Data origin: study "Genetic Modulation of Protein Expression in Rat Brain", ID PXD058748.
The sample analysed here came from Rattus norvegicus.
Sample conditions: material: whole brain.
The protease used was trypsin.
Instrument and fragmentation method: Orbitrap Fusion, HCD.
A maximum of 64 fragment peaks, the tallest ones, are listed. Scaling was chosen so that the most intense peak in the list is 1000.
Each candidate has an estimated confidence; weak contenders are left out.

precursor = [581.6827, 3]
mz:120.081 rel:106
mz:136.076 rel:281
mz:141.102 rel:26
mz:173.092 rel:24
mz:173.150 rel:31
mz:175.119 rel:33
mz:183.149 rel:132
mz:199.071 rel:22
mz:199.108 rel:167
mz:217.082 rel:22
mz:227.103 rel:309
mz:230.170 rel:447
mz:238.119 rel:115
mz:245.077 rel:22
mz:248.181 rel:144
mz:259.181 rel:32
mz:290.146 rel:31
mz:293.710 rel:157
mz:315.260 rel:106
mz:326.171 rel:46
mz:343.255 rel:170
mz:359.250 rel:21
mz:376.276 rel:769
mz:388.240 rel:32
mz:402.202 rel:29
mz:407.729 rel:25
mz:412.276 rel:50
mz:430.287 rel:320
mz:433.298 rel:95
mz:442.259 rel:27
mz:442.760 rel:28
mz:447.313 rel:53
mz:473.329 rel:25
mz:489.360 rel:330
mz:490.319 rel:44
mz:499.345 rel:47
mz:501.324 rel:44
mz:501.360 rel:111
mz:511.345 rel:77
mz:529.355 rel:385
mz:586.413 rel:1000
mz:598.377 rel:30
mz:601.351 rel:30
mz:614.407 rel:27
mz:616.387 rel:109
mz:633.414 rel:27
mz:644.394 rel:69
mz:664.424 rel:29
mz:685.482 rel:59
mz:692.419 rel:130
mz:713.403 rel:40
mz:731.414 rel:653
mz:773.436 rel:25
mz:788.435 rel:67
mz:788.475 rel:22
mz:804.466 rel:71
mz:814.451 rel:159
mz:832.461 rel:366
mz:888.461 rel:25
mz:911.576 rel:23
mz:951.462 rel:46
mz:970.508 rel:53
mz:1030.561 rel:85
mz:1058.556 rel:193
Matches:
1) [TMT6plex]-ISVSDTPEVPIK[TMT6plex] | 0.99
Mods: a TMT 6/10/11-plex tag on the N-terminus and a TMT 6/10/11-plex tag on K12; Chemical formula: C73[13C]8H137N15[15N]2O24; Calculated mass: 1742.0231 Da; Mass error: +1.8 ppm; Share of listed intensity explained: 76%; Bond coverage: 10 of 11; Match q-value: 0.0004; Protein: Dual specificity protein phosphatase 15 (Dusp15, B4F7B7); Position in protein: 53-64
Interpreted peaks:
* 199.07 = DT-H2O internal
* 199.11 = TP internal
* 217.08 = DT internal
* 227.10 = PE internal
* 230.17 = tag ion
* 293.71 = y3^2
* 315.26 = a1
* 326.17 = PEV internal
* 343.26 = b1
* 359.25 = y1-NH3
* 376.28 = y1
* 412.28 = b2-H2O
* 430.29 = b2
* 489.36 = y2
* 501.36 = a3
* 511.35 = b3-H2O
* 529.36 = b3
* 586.41 = y3
* 598.38 = b4-H2O
* 616.39 = b4
* 685.48 = y4
* 713.40 = b5-H2O
* 731.41 = b5
* 804.47 = a6
* 814.45 = b6-H2O
* 832.46 = b6
* 911.58 = y6
* 1030.56 = a8
* 1058.56 = b8